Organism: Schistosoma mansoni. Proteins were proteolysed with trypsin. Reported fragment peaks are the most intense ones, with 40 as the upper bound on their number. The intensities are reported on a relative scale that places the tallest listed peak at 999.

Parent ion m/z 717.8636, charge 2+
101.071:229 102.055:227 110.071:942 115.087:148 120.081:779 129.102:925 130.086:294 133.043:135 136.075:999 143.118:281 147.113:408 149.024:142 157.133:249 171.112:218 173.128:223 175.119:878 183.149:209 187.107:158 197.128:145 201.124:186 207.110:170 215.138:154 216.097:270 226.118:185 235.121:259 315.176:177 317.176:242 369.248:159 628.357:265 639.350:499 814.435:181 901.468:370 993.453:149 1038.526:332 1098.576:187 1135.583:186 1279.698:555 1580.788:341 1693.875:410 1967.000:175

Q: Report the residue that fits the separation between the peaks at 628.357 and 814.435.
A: Gap 186.078: tryptophan (W), residue mass 186.079.

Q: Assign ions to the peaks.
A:
175.119	y1 +R
628.357	y5
814.435	y6 +W
901.468	y7 +S
1038.526	y8 +H
1135.583	y9 +P
171.112	b2 +AV
143.118	a2
102.055	E immonium
110.071	H immonium

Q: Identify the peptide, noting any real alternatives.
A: AVEPHSWPWAVR
Confidence in the match: 99%